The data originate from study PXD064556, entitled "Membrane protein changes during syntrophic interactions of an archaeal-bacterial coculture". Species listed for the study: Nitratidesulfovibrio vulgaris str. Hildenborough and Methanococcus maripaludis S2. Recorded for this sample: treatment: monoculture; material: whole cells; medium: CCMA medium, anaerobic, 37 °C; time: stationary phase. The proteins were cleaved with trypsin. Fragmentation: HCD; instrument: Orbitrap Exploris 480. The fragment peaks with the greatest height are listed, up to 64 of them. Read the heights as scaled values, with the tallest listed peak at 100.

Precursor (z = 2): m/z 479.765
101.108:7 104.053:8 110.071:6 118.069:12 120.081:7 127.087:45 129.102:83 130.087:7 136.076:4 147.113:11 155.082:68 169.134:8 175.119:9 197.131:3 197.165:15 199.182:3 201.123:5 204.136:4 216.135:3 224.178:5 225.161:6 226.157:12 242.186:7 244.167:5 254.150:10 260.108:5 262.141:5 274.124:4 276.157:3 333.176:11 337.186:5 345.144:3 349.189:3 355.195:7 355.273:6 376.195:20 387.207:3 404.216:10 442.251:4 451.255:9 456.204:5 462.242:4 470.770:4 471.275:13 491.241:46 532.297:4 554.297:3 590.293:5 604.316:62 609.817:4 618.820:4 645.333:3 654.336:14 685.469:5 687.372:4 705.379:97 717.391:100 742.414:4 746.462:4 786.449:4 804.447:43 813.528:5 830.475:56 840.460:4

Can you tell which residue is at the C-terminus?
Lysine [K].

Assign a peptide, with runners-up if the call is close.
GPVTISAGEK
Confidence in the match: 0.99

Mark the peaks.
101.108 -> imm. K, 127.087 -> a2+, 129.102 -> y1-H2O+, 130.087 -> y1-NH3+, 147.113 -> y1+, 155.082 -> b2+, 169.134 -> internal-PV-CO, 197.131 -> internal-PV, 201.123 -> internal-VT, 226.157 -> a3+, 254.150 -> b3+, 276.157 -> y2+, 333.176 -> y3+, 337.186 -> b4-H2O+, 345.144 -> internal-SAGE, 355.195 -> b4+, 404.216 -> y4+, 442.251 -> y9-H2O++, 451.255 -> y9++, 491.241 -> y5+, 687.372 -> y7-H2O+, 705.379 -> y7+, 804.447 -> y8+

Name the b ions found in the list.
b2, b3 and b4.

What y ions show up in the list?
y1, y2, y3, y4, y5, y7, y8 and y9.

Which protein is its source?
peptidylprolyl isomerase (slyD, Q6LZQ2, Methanococcus maripaludis), residues 41 to 50.

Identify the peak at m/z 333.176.
m/z 333.176, ion y3+, the last 3 residues (GEK), charge 1+.